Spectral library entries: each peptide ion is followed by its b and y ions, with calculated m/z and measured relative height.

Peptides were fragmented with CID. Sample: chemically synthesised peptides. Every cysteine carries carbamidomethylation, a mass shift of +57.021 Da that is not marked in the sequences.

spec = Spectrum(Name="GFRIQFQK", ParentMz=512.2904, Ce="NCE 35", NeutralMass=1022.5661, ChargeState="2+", masses=[147.113,205.097,275.171,301.674,361.198,375.208,410.245,422.240,439.238,474.282,483.780,550.298,602.341,663.382,749.409,819.484,877.468], heights=[4,2,7,2,34,10,4,33,8,13,8,6,83,15,65,3,100], ann=["y1","b2","y2","b5^2+","b3","b6^2+","y6^2+","y3","b7^2+","b4","y7^2+","y4","b5","y5","b6","y6","b7"])

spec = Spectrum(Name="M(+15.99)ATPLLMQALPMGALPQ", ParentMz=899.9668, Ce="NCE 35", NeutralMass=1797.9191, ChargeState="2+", masses=[320.127,357.213,485.272,530.264,643.348,713.365,774.389,826.449,973.485,1025.545,1086.569,1156.585,1183.621,1269.669,1314.662,1442.720,1479.806,1555.804], heights=[1,7,2,6,10,100,12,25,16,17,89,15,1,5,4,9,4,51], ann=["b3","y3","y5","b5","b6","y7","b7","y8","b9","y10","b10","y11","b11","y12","b12","b14","y14","b15"])

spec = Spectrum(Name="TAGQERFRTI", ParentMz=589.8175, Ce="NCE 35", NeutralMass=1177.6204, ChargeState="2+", masses=[173.092,230.114,233.150,322.162,346.714,358.172,389.251,395.696,411.235,473.746,475.264,487.215,503.775,524.270,536.319,539.294,643.316,692.420,790.384,821.463,946.485,1006.543,1047.533], heights=[5,3,12,2,47,5,13,1,3,100,7,13,27,50,36,11,15,17,8,2,9,1,1], ann=["b2","b3","y2","b6^2+","y5^2+","b4","y3","b7^2+","y6^2+","b8^2+","y7^2+","b5","y8^2+","b9^2+","y4","y9^2+","b6","y5","b7","y6","b8","y8","b9"])

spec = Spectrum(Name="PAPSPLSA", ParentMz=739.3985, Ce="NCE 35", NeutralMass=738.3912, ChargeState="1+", masses=[353.182,387.224,450.235,474.256,563.319,571.309,642.346,650.351], heights=[8,38,1,3,10,100,4,30], ann=["b4","y4","b5","y5","b6","y6","y7","b7"])

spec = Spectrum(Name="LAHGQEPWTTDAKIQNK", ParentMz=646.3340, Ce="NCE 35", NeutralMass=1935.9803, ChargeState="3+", masses=[261.156,322.187,351.219,367.185,389.214,408.732,459.256,460.225,502.298,507.267,509.780,510.749,561.272,602.820,630.393,636.310,651.346,701.430,715.867,733.363,774.894,779.897,808.407,816.457,838.923,876.937,895.945,917.505,919.442,1018.553,1020.490,1236.564], heights=[3,10,10,3,3,3,10,6,16,6,13,10,3,10,13,19,10,13,13,3,6,6,100,13,3,10,10,16,10,10,3,3], ann=["y2","b3","y6^2+","b7^2+","y3","y7^2+","y8^2+","b8^2+","y4","b5","y9^2+","b9^2+","b10^2+","y10^2+","y5","b6","y11^2+","y6","y12^2+","b7","b14^2+","y13^2+","y14^2+","y7","b15^2+","y15^2+","b16^2+","y8","b8","y9","b9","b11"])

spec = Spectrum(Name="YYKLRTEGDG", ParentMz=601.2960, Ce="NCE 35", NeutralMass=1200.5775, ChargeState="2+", masses=[248.088,327.134,377.130,413.235,438.233,455.229,478.178,506.267,519.764,563.780,568.313,634.279,724.414,747.363,825.462,954.504,1011.526], heights=[3,3,1,2,4,9,28,9,2,100,9,20,6,27,3,3,1], ann=["y3","b2","y4","b6^2+","y8^2+","b3","y5","b8^2+","y9^2+","b9^2+","b4","y6","b5","y7","b6","b7","b8"])

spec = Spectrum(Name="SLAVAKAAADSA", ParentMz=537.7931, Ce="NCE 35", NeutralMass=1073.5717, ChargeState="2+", masses=[177.087,201.123,272.160,292.114,363.151,371.229,392.240,434.188,437.735,442.266,449.753,493.269,505.225,570.361,633.320,641.398,704.357,712.435,783.472,803.426,874.463,898.499,985.531], heights=[8,21,29,11,33,33,1,7,13,17,6,74,23,6,22,9,70,100,38,32,60,30,1], ann=["y2","b2","b3","y3","y4","b4","b9^2+","y5","y10^2+","b5","b10^2+","b11^2+","y6","b6","y7","b7","y8","b8","b9","y9","y10","b10","b11"])

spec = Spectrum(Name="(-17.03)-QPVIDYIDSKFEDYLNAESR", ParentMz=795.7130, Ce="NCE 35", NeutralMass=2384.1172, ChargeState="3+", masses=[262.151,288.640,308.160,345.182,391.194,421.245,426.714,462.231,484.228,536.271,548.749,571.790,576.274,622.283,645.324,686.331,689.358,699.335,709.846,729.847,767.359,787.360,812.419,843.902,848.891,852.421,905.433,925.434,927.446,962.454,967.448,982.947,997.973,1014.478,1039.489,1062.494,1089.023,1096.491,1106.010,1137.550,1142.573,1243.559,1289.641,1418.684,1533.711,1696.774,1809.858], heights=[13,3,2,4,14,15,6,20,5,30,5,11,100,4,8,10,53,30,15,15,70,32,27,47,72,16,55,49,7,11,33,81,76,17,23,20,3,12,6,1,14,2,10,8,27,3,4], ann=["y2","y5^2+","b3","y6^2+","y3","b4","y7^2+","y4","y8^2+","b5","y9^2+","b10^2+","y5","y10^2+","b11^2+","y11^2+","y6","b6","b12^2+","y12^2+","b13^2+","y13^2+","b7","y14^2+","b14^2+","y7","b15^2+","y15^2+","b8","b16^2+","y8","y16^2+","b17^2+","b9","y17^2+","b18^2+","y18^2+","y9","b19^2+","y19^2+","b10","y10","b11","b12","b13","b14","b15"])

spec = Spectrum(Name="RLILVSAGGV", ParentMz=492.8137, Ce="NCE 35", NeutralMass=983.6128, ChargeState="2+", masses=[175.108,232.129,270.192,303.166,341.734,377.253,383.277,390.198,405.763,434.274,595.429,602.351,682.461,715.435,753.498,810.520,867.541], heights=[7,13,2,9,2,4,12,68,17,32,100,9,14,2,26,24,29], ann=["y2","y3","b2","y4","b6^2+","b7^2+","b3","y5","b8^2+","b9^2+","b5","y7","b6","y8","b7","b8","b9"])

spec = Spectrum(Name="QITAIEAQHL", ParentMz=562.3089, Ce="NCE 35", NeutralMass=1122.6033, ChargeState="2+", masses=[242.150,269.161,397.219,441.738,468.257,496.762,527.319,597.299,710.383,781.420,882.468], heights=[9,9,48,13,35,26,9,100,43,13,35], ann=["b2","y2","y3","y8^2+","y4","b9^2+","b5","y5","y6","y7","y8"])

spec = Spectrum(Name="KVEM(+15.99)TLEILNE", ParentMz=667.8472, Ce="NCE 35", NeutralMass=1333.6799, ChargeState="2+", masses=[228.171,262.103,357.213,375.187,424.215,480.757,488.271,504.249,537.299,594.321,605.296,617.314,718.380,730.398,831.446,847.423,960.507,978.481,1073.591,1107.524,1187.634,1206.592], heights=[9,19,6,17,4,15,13,6,42,100,7,21,15,5,4,30,73,4,67,2,8,2], ann=["b2","y2","b3","y3","b7^2+","b8^2+","y4","b4","b9^2+","b10^2+","b5","y5","b6","y6","y7","b7","b8","y8","b9","y9","b10","y10"])